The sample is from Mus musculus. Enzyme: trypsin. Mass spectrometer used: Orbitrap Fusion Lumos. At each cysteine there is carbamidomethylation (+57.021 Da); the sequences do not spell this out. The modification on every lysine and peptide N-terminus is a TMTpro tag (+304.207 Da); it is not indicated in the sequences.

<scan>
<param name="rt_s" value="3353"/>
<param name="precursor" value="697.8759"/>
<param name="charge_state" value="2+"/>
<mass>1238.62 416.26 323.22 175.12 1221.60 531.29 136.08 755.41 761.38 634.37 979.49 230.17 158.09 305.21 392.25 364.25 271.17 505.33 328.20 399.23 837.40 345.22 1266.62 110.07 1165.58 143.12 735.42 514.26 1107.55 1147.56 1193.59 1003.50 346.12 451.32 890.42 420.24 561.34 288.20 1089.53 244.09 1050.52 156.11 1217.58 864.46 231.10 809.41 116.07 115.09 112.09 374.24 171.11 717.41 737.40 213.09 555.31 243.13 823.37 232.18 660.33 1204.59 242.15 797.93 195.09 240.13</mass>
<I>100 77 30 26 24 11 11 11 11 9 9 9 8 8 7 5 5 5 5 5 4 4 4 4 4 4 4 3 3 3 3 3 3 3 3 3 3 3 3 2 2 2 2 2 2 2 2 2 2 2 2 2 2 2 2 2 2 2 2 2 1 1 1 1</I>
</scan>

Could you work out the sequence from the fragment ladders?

The precursor has m/z 697.8759 and charge 2+, which gives a neutral mass of 1393.737 Da.

We read the y series from the C-terminus, starting from water plus a proton (19.018):
y1 175.12: +156.10 = R
y2 288.20: +113.08 = L/I
y3 345.22: +57.02 = G
y4 416.26: +71.04 = A
y5 531.29: +115.03 = a gap consistent with D
y6 660.33: +129.04 = E
y7 761.38: +101.05 = T
y8 890.42: +129.04 = E
y9 1003.50: +113.08 = L/I
MH+ - last y ion: 391.24 = S with the terminal +304.21

b series, read from the N-terminus, beginning at a proton (1.007):
b1 392.25: +391.24 = S with the terminal +304.21
b2 505.33: +113.08 = L/I
b3 634.37: +129.04 = E
b4 735.42: +101.05 = T
b5 864.46: +129.04 = E
b6 979.49: +115.03 = a gap consistent with D
b7 1050.52: +71.03 = A
b8 1107.55: +57.03 = G
Delta (MH+ - H2O - last b): 269.18 = a mass that would fit L/I + R

The steps fix SLETE[gap 115.03]AGLR, where a mass stands for residues that they leave open. L = Leu or Ile.

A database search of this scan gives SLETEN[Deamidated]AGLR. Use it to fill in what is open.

- N[Deamidated]: calculated 115.027, observed 115.03
Peptide mass: 1393.737 Da (calculated).

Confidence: 99%
Marked peaks:
175.12,y1
288.20,y2
345.22,y3
416.26,y4
531.29,y5
660.33,y6
761.38,y7
890.42,y8
1003.50,y9
392.25,b1
505.33,b2
634.37,b3
735.42,b4
864.46,b5
979.49,b6
1050.52,b7
1107.55,b8
158.09,y1-NH3
271.17,y2-NH3
328.20,y3-NH3
399.23,y4-NH3
514.26,y5-NH3
717.41,b4-H2O
1089.53,b8-H2O
364.25,a1
143.12,internal-GL-CO
171.11,internal-GL
213.09,internal-ET-H2O
231.10,internal-ET
242.15,internal-AGL
243.13,internal-LE
244.09,internal-N[Deamidated]AG
346.12,internal-TEN[Deamidated]
112.09,imm. R-NH3
305.21,whole tag